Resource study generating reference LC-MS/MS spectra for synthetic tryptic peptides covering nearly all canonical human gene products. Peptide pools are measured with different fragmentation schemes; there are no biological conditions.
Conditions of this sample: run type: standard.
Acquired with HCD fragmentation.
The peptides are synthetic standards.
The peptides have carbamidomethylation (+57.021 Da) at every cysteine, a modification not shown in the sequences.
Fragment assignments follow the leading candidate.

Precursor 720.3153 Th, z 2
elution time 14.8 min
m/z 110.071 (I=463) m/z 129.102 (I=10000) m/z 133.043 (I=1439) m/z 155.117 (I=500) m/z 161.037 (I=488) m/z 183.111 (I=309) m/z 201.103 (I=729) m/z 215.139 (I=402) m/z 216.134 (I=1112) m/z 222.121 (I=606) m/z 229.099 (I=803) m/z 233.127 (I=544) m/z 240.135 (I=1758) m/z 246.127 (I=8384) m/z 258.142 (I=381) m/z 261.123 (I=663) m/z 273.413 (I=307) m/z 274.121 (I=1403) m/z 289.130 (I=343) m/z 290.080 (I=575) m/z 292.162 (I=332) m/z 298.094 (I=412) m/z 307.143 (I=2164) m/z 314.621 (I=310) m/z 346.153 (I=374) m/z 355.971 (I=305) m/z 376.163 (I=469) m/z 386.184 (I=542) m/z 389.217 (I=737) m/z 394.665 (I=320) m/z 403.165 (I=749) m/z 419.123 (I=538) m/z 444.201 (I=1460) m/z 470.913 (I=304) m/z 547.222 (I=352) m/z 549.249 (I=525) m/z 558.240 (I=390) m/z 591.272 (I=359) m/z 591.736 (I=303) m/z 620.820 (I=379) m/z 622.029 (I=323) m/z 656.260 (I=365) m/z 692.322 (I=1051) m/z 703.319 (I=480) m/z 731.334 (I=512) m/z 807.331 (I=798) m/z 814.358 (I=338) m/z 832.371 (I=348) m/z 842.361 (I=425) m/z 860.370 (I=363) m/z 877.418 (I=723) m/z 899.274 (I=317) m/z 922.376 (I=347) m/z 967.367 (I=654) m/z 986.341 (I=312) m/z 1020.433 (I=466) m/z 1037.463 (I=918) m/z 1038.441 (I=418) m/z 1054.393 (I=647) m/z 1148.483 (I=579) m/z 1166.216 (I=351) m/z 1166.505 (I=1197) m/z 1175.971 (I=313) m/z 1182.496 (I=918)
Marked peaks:
307.14	y2+
444.20	y3+
591.27	y4+
692.32	y5+
877.42	y7+
1037.46	y8+
1166.51	y9+
274.12	b2+
403.17	b3+
129.10	y1-H2O+
289.13	y2-H2O+
1020.43	y8-NH3+
1148.48	y9-H2O+
558.24	b9-H2O++
133.04	a1+
246.13	a2+
346.15	internal CGK
386.18	internal TFH
110.07	immonium H
Top hit: CIECGKTFHCK
ID confidence: high
Modifications: only the fixed ones
Elemental formula: C59H94N18O18S3
Theoretical neutral mass: 1438.6156 Da
Cleavages seen: 7 of 10
Order not fixed by the main ion series: C1-I2, G5-K6, C10-K11